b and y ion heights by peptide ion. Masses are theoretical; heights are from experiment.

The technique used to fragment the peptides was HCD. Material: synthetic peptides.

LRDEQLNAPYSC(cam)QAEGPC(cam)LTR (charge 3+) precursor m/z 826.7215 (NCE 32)
175.119[13] = y1,
270.192[2] = b2,
276.167[16] = y2,
323.671[9] = y5^2,
352.181[5] = y6^2,
378.206[1] = b6^2,
385.219[4] = b3,
389.251[11] = y3,
435.227[5] = b7^2,
470.746[20] = b8^2,
514.262[9] = b4,
519.272[4] = b9^2,
549.281[7] = y4,
596.266[2] = y10^2,
642.321[24] = b5,
644.320[5] = b11^2,
646.334[32] = y5,
703.356[100] = y6,
724.335[2] = b12^2,
755.405[21] = b6,
769.840[22] = y13^2,
788.365[3] = b13^2,
805.359[4] = y14^2,
823.883[3] = b14^2,
832.398[66] = y7,
869.448[47] = b7,
903.435[67] = y8,
940.485[91] = b8,
1031.494[29] = y9,
1191.525[19] = y10,
1200.601[16] = b10,
1278.557[31] = y11,
1287.633[8] = b11,
1441.620[9] = y12,
1447.663[5] = b12,
1538.673[15] = y13,
1575.722[2] = b13,
1609.710[2] = y14,
1646.759[1] = b14,
1775.802[2] = b15

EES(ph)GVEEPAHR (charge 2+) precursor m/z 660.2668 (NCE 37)
175.119[21] = y1,
259.092[7] = b2,
312.178[9] = y2,
369.680[1] = y6^2,
383.215[6] = y3,
419.214[1] = y7^2,
447.725[1] = y8^2,
480.268[100] = y4,
609.310[35] = y5,
738.353[81] = y6,
837.421[10] = y7,
894.443[12] = y8

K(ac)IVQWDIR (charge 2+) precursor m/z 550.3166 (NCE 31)
175.119[6] = y1,
284.197[31] = b2,
288.203[45] = y2,
383.265[9] = b3,
403.230[6] = y3,
511.324[3] = b4,
589.309[15] = y4,
717.368[32] = y5,
812.430[2] = b6,
816.436[100] = y6,
929.520[15] = y7

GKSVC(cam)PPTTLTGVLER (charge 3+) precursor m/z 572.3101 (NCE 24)
175.119[4] = y1,
186.124[9] = b2,
304.162[7] = y2,
315.157[3] = b6^2,
337.695[15] = y6^2,
363.684[4] = b7^2,
372.224[3] = b4,
394.237[4] = y7^2,
414.208[9] = b8^2,
417.246[22] = y3,
464.731[9] = b9^2,
516.314[17] = y4,
521.273[15] = b10^2,
532.255[26] = b5,
543.811[1] = y10^2,
573.336[100] = y5,
592.338[34] = y11^2,
600.308[4] = b12^2,
629.308[5] = b6,
649.842[2] = b13^2,
672.353[5] = y12^2,
674.383[99] = y6,
787.467[18] = y7,
827.408[9] = b8,
888.515[15] = y8,
928.456[25] = b9,
989.563[3] = y9,
1041.540[11] = b10,
1199.609[2] = b12

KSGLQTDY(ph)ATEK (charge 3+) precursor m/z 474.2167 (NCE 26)
147.113[32] = y1,
216.134[6] = b2,
224.624[3] = y4^2,
257.653[16] = b5^2,
273.156[7] = b3,
276.155[13] = y2,
308.177[3] = b6^2,
377.203[35] = y3,
386.240[76] = b4,
403.652[21] = y6^2,
448.240[42] = y4,
454.176[59] = y7^2,
487.205[5] = b8^2,
514.298[54] = b5,
615.346[7] = b6,
637.769[23] = b11^2,
691.270[98] = y5,
730.373[12] = b7,
806.297[100] = y6,
907.344[96] = y7,
973.403[2] = b8